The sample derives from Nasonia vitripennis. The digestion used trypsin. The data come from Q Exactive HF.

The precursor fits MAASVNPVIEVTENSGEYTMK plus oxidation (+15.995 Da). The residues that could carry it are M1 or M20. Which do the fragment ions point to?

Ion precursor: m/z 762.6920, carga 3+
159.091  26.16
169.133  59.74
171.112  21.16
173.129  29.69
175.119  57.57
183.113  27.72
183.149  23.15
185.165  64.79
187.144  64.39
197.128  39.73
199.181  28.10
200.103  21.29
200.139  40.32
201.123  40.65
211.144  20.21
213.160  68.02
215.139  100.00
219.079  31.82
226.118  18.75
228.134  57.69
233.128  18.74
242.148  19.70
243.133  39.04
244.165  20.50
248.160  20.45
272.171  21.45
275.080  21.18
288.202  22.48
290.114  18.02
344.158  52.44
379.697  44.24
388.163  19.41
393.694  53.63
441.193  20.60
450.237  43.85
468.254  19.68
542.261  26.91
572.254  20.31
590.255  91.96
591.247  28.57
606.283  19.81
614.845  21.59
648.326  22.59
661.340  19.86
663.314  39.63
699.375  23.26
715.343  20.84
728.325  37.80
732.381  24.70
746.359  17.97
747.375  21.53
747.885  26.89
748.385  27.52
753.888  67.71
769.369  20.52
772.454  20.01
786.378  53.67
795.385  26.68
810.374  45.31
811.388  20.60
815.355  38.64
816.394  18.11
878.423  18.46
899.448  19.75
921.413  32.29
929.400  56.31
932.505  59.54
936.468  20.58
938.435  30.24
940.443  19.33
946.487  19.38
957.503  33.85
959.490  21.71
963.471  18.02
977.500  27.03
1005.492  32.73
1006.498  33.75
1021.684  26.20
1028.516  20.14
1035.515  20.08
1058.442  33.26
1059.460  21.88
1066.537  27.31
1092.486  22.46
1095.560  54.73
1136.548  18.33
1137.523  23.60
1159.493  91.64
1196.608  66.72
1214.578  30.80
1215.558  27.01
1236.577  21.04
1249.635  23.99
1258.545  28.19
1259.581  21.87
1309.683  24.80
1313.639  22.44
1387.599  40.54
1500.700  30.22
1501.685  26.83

Assigned site M1: M(ox)AASVNPVIEVTENSGEYTMK. M1 fits b6 at 590.255, y8 at 929.400 and y10 at 1159.493; the alternative, M20, fails to.

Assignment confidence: 98%
Ion assignments: 219.079 is b2, 226.118 is b3-CH4SO, 290.114 is b3, 542.261 is y4, 572.254 is b6-H2O, 590.255 is b6, 728.325 is y6, 786.378 is b8, 815.355 is y7, 899.448 is b9, 929.400 is y8, 1028.516 is b10, 1058.442 is y9, 1159.493 is y10, 1258.545 is y11, 1387.599 is y12, 1500.700 is y13
Likely interfering peptide: AQGMGVHTPEEVLQFGC(cam)ADLK [z=3] - 200.103 is b2, 388.163 is b4, 663.314 is y6, 810.374 is y7, 938.435 is y8